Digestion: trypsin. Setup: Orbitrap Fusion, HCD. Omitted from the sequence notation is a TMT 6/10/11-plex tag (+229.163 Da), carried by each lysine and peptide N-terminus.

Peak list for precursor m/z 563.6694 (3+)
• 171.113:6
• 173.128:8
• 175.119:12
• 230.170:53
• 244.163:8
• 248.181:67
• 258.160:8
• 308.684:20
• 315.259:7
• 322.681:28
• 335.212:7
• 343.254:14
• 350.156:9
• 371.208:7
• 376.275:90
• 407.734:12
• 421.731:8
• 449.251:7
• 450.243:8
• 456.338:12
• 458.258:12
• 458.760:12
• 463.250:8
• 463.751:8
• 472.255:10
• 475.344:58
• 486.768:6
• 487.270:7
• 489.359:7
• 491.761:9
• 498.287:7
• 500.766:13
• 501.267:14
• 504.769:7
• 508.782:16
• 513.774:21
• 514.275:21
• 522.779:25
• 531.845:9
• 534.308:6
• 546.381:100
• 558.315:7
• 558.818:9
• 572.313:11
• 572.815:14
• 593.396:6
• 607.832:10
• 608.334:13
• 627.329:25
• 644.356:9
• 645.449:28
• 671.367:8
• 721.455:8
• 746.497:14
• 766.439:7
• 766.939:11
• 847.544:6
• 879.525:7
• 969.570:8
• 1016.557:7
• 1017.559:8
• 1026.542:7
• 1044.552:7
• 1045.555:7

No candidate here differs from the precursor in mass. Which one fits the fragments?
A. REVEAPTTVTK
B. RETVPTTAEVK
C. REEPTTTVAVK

C, which is REEPTTTVAVK.

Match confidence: almost certain, 99%
Fragment annotation: y1 (376.275), y2 (475.344), y3 (546.381), y4 (645.449), y5 (746.497), y6 (847.544), b2^2 (258.160), b3 (644.356), b3^2 (322.681), b4^2 (371.208), b5^2 (421.731), b6^2 (472.255), b7 (1044.552), b7^2 (522.779), b8^2 (572.313), b9^2 (607.832), b2-17 (498.287), b3-17 (627.329), b6-18^2 (463.250), b7-18 (1026.542), b7-18^2 (513.774), a7 (1016.557), int. VA (171.113), cleaved tag (230.170), b6-18^2 iso1 (463.751), b7-18^2 iso1 (514.275), b8^2 iso1 (572.815), b9^2 iso1 (608.334), a7 iso1 (1017.559), b7 iso1 (1045.555)